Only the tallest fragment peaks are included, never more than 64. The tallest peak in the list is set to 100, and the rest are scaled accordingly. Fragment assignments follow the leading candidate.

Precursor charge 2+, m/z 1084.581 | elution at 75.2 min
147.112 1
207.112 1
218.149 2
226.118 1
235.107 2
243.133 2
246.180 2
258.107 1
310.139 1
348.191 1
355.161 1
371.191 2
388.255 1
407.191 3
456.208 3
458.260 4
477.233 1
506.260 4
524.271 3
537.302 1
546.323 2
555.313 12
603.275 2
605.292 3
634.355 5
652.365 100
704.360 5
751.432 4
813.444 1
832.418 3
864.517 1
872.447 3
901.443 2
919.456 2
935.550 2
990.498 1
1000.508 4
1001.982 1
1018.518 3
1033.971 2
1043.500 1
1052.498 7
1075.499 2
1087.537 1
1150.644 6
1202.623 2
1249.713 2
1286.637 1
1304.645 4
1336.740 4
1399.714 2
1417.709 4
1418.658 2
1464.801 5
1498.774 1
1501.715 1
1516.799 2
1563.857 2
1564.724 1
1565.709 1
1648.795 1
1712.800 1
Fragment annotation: 652.365 y6 | 555.313 y5 | 1150.644 y11 | 704.360 b6 | 1464.801 y14 | 634.355 y6-H2O | 1304.645 b12 | 458.260 y4 | 506.260 int(PPPDV) | 751.432 y7 | 1000.508 b9-H2O | 1336.740 y13 | 407.191 int(PPPD) | 1018.518 b9 | 605.292 b5 | 832.418 b7 | 1516.799 b14 | 919.456 b8 | 371.191 int(LEQ) | 1249.713 y12 | 935.550 y9 | 901.443 b8-H2O | 235.107 b2 | 246.180 y2 | 1563.857 y15 | 243.133 int(LE) | 1399.714 b13-H2O | 477.233 b4 | 348.191 b3 | 537.302 y5-H2O | 258.107 int(EQ) | 1286.637 b12-H2O | 864.517 y8 | 1498.774 b14-H2O | 147.112 y1 | 1087.537 b10-H2O | 207.112 a2 | 310.139 int(PPD)
First choice: AYLEQVQSVSQALVPPPDVK
Certainty: almost certain, 99%
Other candidates: nothing close
Modified residues: none
Theoretical neutral mass: 2167.1525 Da
Intensity explained: 81%
Bonds covered: 16 of 19
Precursor neutral mass: 2167.147 Da
Probable co-eluting peptide: TPQEFFTDFM(+15.99)M(+15.99)GGVSAAVAK, 2+, precursor 1083.50. Ions: 218.149 y2 | 388.255 y4 | 456.208 b4 | 546.323 y6 | 603.275 b5

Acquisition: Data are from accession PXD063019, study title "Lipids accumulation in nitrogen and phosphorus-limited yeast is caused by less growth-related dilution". Species in the dataset: Yarrowia lipolytica and Rhodotorula toruloides. Experimental condition: strain: IFO0880; material: cells; method: label-free data-dependent acquisition, Orbitrap Fusion Lumos. Proteins were proteolysed with trypsin. Fragmentation technique: HCD.